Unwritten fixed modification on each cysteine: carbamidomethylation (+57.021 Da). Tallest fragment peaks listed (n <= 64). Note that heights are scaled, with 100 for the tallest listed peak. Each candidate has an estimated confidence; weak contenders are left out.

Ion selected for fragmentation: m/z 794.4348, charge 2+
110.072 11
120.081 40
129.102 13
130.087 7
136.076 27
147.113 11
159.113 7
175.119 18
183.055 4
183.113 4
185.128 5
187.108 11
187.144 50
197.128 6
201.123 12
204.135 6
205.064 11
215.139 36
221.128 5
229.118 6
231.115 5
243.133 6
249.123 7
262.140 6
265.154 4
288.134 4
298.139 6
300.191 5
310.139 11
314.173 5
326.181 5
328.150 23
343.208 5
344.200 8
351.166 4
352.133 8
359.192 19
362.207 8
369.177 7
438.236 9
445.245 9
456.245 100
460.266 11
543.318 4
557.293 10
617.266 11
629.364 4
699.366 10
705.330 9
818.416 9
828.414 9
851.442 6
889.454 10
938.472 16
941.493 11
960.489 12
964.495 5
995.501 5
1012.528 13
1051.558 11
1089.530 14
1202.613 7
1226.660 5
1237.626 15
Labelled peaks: 456.245 = y(4), 187.144 = a(2), 120.081 = imm F, 215.139 = b(2), 359.192 = y(3), 129.102 = y(1)-H2O, 1012.528 = y(10), 147.113 = y(1), 941.493 = y(9), 310.139 = internal PPD, 699.366 = y(7), 557.293 = y(5), 828.414 = y(8), 438.236 = y(4)-H2O, 445.245 = b(4)-H2O, 344.200 = b(3)-H2O, 362.207 = b(3), 249.123 = internal FT, 130.087 = y(1)-NH3, 243.133 = internal LE, 262.140 = y(2), 197.128 = b(2)-H2O, 995.501 = y(10)-NH3, 314.173 = internal ALE, 185.128 = internal LA, 221.128 = internal FT-CO, 1226.660 = y(12), 629.364 = b(6)-H2O
Rank 1: TLFTLALEAATPPDK
Estimated probability: 0.99
Chemical formula: C73H118N16O23
Share of listed intensity explained: 56%
Bond coverage: 11 of 14
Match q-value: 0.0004
Neutral mass: 1586.855 Da
Stretches of unproven order: T1-L2, T4-L5

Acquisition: Organisms in this study: Spodoptera frugiperda and Trichoplusia ni. Protein cleavage by trypsin. Fragments with a clear isotope pattern were recalculated as singly charged ions.